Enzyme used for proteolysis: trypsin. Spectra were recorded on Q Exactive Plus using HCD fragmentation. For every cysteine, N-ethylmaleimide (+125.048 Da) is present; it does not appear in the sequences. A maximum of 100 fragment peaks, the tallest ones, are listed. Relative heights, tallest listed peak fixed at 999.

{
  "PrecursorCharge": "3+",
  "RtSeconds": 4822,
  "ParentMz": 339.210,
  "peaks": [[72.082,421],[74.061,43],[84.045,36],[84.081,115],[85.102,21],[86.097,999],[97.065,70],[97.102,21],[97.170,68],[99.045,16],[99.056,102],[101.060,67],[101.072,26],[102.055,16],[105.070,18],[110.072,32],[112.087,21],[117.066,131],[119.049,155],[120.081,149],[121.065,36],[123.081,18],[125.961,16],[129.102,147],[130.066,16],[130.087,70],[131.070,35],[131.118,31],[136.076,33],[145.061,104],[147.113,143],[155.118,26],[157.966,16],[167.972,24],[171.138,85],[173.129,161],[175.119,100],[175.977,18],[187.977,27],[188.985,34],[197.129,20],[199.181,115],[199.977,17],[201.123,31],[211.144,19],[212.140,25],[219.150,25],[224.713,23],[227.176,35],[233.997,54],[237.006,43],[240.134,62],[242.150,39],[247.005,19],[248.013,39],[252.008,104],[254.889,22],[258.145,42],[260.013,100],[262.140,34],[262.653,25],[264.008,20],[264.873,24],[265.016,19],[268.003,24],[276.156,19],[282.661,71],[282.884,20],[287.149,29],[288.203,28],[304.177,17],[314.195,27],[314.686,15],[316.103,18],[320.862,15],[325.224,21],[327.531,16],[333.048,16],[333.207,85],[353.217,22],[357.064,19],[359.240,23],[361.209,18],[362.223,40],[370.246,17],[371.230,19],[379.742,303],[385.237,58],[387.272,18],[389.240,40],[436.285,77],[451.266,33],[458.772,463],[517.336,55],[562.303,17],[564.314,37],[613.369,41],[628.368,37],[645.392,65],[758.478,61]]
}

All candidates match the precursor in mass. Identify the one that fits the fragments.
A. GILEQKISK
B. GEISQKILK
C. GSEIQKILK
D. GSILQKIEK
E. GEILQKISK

GSILQKIEK, choice D. Matched b and y ions by option: 2 for A, 2 for B, 4 for C, 13 for D and 2 for E.

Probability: 99%
Peak labels: 74.061 y_1^2; 84.045 Imm-E-H2O; 84.081 Imm-K-NH3; 86.097 Imm-L/I; 101.072 Imm-Q; 102.055 Imm-E; 117.066 a_2; 129.102 y_1-H2O; 130.066 y_2-NH3^2; 130.087 y_1-NH3; 145.061 b_2; 147.113 y_1; 240.134 b_3-H2O; 258.145 b_3; 276.156 y_2; 314.195 b_6^2; 314.686 y_5-NH3^2; 333.207 precursor-H2O^3; 353.217 b_4-H2O; 362.223 b_7-NH3^2; 370.246 LQK internal; 371.230 b_4; 379.742 y_6^2; 389.240 y_3; 436.285 y_7^2; 517.336 y_4; 628.368 y_5-NH3; 645.392 y_5; 758.478 y_6